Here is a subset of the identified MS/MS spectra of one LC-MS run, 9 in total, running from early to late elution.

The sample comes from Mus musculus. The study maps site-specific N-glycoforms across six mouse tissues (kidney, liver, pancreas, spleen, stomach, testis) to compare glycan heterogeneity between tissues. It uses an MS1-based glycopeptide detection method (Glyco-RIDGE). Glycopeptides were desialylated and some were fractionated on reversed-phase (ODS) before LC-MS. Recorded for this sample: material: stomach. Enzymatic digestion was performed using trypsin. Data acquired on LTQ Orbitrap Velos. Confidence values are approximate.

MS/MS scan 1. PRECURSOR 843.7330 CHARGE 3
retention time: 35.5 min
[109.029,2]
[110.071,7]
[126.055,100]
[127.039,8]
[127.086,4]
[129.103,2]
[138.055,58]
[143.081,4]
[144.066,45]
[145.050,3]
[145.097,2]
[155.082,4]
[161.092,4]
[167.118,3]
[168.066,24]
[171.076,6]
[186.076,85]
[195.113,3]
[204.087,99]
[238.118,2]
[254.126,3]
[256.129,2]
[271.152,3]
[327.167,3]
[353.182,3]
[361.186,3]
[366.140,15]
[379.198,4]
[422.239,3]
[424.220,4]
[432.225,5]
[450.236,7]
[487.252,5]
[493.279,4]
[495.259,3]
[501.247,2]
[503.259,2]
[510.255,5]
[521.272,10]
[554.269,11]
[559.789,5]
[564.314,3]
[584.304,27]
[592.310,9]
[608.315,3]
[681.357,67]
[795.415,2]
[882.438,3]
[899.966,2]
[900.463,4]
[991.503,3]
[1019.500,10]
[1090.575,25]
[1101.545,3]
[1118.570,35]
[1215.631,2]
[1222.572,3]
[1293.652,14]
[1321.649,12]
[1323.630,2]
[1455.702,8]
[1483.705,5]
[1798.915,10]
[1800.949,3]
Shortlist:
#1 NRPADVAASHVPPPSAAAA with O-linked sugar of composition HexNAc2Hex2 (+730.264 Da); the site is not settled: 90%
Interpreted peaks: 110.071 is imm(H), 138.055 is ox HexNAc fragment, 143.081 is y2-H2O, 144.066 is ox HexNAc fragment, 161.092 is y2, 167.118 is int(PP-CO), 168.066 is ox HexNAc-2H2O, 186.076 is ox HexNAc-H2O, 195.113 is int(PP), 204.087 is ox HexNAc, 238.118 is int(PSA-H2O), 254.126 is b2-NH3, 256.129 is int(PSA), 271.152 is b2, 327.167 is int(PSAA), 353.182 is int(PPSA), 366.140 is ox HexHexNAc, 379.198 is int(PPPS), 424.220 is int(PPSAA), 450.236 is y10-H2O++, 487.252 is y6, 495.259 is int(PPSAAA), 501.247 is b10-H2O++, 510.255 is b10++, 521.272 is int(PPPSAA), 554.269 is b5, 559.789 is b11++, 584.304 is y7, 608.315 is b12++, 681.357 is y8, 795.415 is b8, 882.438 is b9, 899.966 is Y0++, 900.463 is Y0++ iso1, 991.503 is a10, 1019.500 is b10, 1090.575 is a11, 1101.545 is b11-NH3, 1118.570 is b11, 1215.631 is b12, 1798.915 is Y0

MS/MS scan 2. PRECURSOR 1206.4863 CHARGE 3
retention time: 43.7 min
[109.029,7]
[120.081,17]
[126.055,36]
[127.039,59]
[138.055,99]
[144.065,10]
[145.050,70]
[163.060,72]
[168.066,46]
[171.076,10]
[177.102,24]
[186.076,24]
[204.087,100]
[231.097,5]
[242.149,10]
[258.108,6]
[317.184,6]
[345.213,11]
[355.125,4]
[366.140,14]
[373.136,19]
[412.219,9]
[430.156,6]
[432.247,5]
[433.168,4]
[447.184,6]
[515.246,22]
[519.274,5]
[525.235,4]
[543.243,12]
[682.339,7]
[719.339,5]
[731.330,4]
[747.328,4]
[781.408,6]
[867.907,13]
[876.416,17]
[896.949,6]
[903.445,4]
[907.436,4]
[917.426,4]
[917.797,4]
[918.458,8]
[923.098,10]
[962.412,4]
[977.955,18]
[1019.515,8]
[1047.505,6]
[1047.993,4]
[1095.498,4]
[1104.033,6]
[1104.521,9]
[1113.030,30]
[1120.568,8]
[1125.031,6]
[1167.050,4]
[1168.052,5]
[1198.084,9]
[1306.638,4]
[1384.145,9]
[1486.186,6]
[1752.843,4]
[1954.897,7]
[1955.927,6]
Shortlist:
#1 TETN(+1864.63)WTTHVYSSPTK at M+1: 90%
Mods: an N-glycan of composition HexNAc2Hex9 on N4 | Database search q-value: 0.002 | Order not fixed by the main ion series: T1-E2, T3-N4, P13-K15
Interpreted peaks: 138.055 is ox HexNAc fragment, 144.065 is ox HexNAc fragment, 168.066 is ox HexNAc-2H2O, 186.076 is ox HexNAc-H2O, 204.087 is ox HexNAc, 231.097 is b2, 345.213 is y3, 366.140 is ox HexHexNAc, 432.247 is y4, 519.274 is y5, 682.339 is y6, 781.408 is y7, 876.416 is Y0++, 918.458 is y8, 977.955 is Y1++, 1019.515 is y9, 1120.568 is y10, 1306.638 is y11, 1954.897 is Y1

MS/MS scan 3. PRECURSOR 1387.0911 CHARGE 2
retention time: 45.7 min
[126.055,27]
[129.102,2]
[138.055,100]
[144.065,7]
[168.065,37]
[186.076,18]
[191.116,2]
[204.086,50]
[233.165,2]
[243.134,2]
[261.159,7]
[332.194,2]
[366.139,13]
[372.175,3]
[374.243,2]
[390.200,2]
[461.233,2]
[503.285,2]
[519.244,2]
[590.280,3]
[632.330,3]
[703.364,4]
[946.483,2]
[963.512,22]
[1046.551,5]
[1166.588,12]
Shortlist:
#1 LFIEEANK plus an N-glycan near 1810 Da; its composition is open: 90%
Interpreted peaks: 129.102 is y1-H2O, 138.055 is ox HexNAc fragment, 144.065 is ox HexNAc fragment, 168.065 is ox HexNAc-2H2O, 186.076 is ox HexNAc-H2O, 204.086 is ox HexNAc, 233.165 is a2, 243.134 is int(IE), 261.159 is b2, 332.194 is y3, 366.139 is ox HexHexNAc, 372.175 is int(IEE), 374.243 is b3, 390.200 is int(FIE), 461.233 is y4, 503.285 is b4, 519.244 is int(FIEE), 590.280 is y5, 632.330 is b5, 703.364 is b6, 963.512 is Y0, 1166.588 is Y1

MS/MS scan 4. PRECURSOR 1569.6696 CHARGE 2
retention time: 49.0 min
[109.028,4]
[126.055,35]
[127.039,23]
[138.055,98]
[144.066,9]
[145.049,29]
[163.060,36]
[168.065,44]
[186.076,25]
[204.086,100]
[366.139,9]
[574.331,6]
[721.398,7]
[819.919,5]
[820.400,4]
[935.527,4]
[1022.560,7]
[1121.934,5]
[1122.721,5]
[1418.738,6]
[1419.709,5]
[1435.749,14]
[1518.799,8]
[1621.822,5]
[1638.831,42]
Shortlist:
#1 GELN(+1702.58)STLFSSRPK: 90%
Mods: an N-glycan of composition HexNAc2Hex8 on N4 | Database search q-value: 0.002 | Protein's organism: Mus musculus | Order not fixed by the main ion series: G1-N4, T6-L7, S9-K13
Interpreted peaks: 138.055 is ox HexNAc fragment, 144.066 is ox HexNAc fragment, 168.065 is ox HexNAc-2H2O, 186.076 is ox HexNAc-H2O, 204.086 is ox HexNAc, 366.139 is ox HexHexNAc, 574.331 is y5, 721.398 is y6, 819.919 is Y1++, 935.527 is y8, 1022.560 is y9, 1435.749 is Y0, 1638.831 is Y1

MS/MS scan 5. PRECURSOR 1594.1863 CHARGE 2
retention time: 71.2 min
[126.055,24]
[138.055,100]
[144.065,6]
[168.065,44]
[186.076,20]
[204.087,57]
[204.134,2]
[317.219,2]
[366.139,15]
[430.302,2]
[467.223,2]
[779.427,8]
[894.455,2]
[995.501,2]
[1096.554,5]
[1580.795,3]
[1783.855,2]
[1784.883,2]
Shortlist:
#1 EAGNITTDGYEILGK plus an N-glycan near 1607 Da; its composition is open: 90%
Interpreted peaks: 138.055 is ox HexNAc fragment, 144.065 is ox HexNAc fragment, 168.065 is ox HexNAc-2H2O, 186.076 is ox HexNAc-H2O, 204.087 is ox HexNAc, 204.134 is y2, 317.219 is y3, 366.139 is ox HexHexNAc, 430.302 is y4, 467.223 is b5-H2O, 779.427 is y7, 894.455 is y8, 995.501 is y9, 1096.554 is y10, 1580.795 is Y0, 1783.855 is Y1

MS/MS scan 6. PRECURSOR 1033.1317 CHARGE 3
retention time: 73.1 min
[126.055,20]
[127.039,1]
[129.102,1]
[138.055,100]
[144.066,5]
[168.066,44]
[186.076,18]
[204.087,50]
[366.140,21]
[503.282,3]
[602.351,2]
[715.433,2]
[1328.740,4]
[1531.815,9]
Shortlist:
#1 GVNETLLVNELK carrying about 1769 Da of N-glycan of unsettled composition: 90%
Interpreted peaks: 129.102 is a2, 138.055 is ox HexNAc fragment, 144.066 is ox HexNAc fragment, 168.066 is ox HexNAc-2H2O, 186.076 is ox HexNAc-H2O, 204.087 is ox HexNAc, 366.140 is ox HexHexNAc, 503.282 is y4, 602.351 is y5, 715.433 is y6, 1328.740 is Y0, 1531.815 is Y1

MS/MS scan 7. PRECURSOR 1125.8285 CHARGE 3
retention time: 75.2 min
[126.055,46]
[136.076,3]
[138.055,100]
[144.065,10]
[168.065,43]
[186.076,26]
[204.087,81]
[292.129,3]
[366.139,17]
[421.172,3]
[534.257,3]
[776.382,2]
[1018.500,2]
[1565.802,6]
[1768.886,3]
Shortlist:
#1 YQEIIELESSLNK carrying about 1810 Da of N-glycan of unsettled composition: 90%
Interpreted peaks: 136.076 is imm(Y), 138.055 is ox HexNAc fragment, 144.065 is ox HexNAc fragment, 168.065 is ox HexNAc-2H2O, 186.076 is ox HexNAc-H2O, 204.087 is ox HexNAc, 292.129 is b2, 366.139 is ox HexHexNAc, 421.172 is b3, 534.257 is b4, 776.382 is b6, 1018.500 is b8, 1565.802 is Y0, 1768.886 is Y1

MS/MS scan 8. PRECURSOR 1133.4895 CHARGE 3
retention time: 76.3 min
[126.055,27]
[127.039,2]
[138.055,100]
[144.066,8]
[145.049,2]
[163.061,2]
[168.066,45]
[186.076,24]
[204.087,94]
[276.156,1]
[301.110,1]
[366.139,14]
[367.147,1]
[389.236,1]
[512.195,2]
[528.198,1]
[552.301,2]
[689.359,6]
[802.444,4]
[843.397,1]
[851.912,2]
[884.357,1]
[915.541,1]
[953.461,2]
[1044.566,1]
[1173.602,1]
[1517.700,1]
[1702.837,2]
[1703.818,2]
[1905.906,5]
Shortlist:
#1 DNATQEEILHYLEK plus an N-glycan near 1696 Da; its composition is open: 90%
Interpreted peaks: 138.055 is ox HexNAc fragment, 144.066 is ox HexNAc fragment, 168.066 is ox HexNAc-2H2O, 186.076 is ox HexNAc-H2O, 204.087 is ox HexNAc, 276.156 is y2, 301.110 is b3, 366.139 is ox HexHexNAc, 389.236 is y3, 512.195 is ox HexHexNAcFuc, 528.198 is ox Hex2HexNAc, 552.301 is y4, 689.359 is y5, 802.444 is y6, 851.912 is Y0++, 884.357 is b8-NH3, 915.541 is y7, 953.461 is Y1++, 1044.566 is y8, 1173.602 is y9, 1702.837 is Y0, 1905.906 is Y1

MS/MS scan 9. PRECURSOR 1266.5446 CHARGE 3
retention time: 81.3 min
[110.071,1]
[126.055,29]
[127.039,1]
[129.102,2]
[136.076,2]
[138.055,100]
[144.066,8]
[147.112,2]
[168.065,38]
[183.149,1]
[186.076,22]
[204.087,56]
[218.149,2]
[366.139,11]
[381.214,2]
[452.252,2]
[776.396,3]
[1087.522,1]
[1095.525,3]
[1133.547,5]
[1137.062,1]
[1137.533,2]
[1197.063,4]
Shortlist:
#1 YELRVDLEDFENNTAYAK plus an N-glycan near 1607 Da; its composition is open, taking the precursor as the M+1 isotope peak: 90%
Interpreted peaks: 129.102 is y1-H2O, 136.076 is imm(Y), 138.055 is ox HexNAc fragment, 144.066 is ox HexNAc fragment, 147.112 is y1, 168.065 is ox HexNAc-2H2O, 186.076 is ox HexNAc-H2O, 204.087 is ox HexNAc, 218.149 is y2, 366.139 is ox HexHexNAc, 381.214 is y3, 452.252 is y4, 776.396 is b6, 1095.525 is Y0++, 1133.547 is b9, 1197.063 is Y1++